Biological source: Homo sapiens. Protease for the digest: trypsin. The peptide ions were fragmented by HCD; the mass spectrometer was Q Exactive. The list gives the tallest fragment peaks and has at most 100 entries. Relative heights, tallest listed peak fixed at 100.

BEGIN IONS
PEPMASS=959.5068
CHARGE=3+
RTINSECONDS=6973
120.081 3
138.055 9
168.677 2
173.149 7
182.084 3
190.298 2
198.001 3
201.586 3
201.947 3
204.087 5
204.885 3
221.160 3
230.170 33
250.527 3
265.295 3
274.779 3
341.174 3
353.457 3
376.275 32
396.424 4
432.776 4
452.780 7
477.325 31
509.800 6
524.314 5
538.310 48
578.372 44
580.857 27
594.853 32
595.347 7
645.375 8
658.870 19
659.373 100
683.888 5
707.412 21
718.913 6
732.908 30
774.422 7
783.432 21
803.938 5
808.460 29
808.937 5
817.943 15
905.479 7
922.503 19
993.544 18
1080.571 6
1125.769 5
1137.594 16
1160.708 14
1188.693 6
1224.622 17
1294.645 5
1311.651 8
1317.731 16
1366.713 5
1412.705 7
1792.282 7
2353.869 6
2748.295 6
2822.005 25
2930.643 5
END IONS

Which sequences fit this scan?
1) [TMT6plex]-TK[TMT6plex]SENGLEFTSSGSANTETTK[TMT6plex]	confident

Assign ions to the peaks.
| m/z | ion |
|---|---|
| 376.275 | y1 +K[TMT6plex] |
| 477.325 | y2 +T |
| 578.372 | y3 +T |
| 707.412 | y4 +E |
| 808.460 | y5 +T |
| 922.503 | y6 +N |
| 993.544 | y7 +A |
| 1080.571 | y8 +S |
| 1137.594 | y9 +G |
| 1224.622 | y10 +S |
| 1311.651 | y11 +S |
| 1412.705 | y12 +T |
| 452.780 | b4 2+ |
| 509.800 | b5 2+ +N |
| 538.310 | b6 2+ +G |
| 1188.693 | b7 +L |
| 594.853 | b7 2+ |
| 1317.731 | b8 +E |
| 659.373 | b8 2+ |
| 732.908 | b9 2+ +F |
| 783.432 | b10 2+ +T |
| 905.479 | y6-NH3 |
| 774.422 | b10-H2O 2+ |
| 817.943 | b11-H2O 2+ |
| 1160.708 | a7 |
| 120.081 | imm F |
| 230.170 | tag ion |

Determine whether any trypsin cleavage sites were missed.
1 found, after K2.

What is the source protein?
Non-selective voltage-gated ion channel VDAC1 (VDAC1, P21796), residues 33 to 53.